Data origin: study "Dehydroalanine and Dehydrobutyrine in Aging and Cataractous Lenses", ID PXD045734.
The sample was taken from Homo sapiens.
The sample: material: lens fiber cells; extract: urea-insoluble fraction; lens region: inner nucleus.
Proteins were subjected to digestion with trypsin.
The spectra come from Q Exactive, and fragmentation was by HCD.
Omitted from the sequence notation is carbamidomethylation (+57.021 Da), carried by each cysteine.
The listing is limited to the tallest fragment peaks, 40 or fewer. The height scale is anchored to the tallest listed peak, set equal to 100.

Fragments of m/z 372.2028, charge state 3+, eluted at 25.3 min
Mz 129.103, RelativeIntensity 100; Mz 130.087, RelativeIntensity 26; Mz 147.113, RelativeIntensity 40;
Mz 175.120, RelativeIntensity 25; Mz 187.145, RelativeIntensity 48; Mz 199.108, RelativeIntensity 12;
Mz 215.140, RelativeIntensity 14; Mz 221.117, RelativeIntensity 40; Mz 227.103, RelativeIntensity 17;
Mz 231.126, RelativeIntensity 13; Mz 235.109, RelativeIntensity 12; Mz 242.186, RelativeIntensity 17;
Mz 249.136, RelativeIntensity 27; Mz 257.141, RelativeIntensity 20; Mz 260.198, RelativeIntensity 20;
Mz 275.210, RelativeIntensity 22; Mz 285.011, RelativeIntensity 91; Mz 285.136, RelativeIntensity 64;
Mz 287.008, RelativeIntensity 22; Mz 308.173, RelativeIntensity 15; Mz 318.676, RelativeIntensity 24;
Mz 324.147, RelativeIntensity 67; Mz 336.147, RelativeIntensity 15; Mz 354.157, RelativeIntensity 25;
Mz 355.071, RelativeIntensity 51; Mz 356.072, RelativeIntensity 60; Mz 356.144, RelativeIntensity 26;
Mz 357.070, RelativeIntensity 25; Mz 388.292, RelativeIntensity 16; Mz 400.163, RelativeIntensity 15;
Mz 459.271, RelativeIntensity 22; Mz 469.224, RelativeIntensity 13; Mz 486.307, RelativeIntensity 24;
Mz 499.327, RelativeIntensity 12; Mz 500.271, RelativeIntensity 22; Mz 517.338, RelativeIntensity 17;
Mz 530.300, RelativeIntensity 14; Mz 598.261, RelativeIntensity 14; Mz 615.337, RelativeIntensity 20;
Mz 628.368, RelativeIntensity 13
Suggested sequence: no peptide assigned
Neutral mass: 1113.587 Da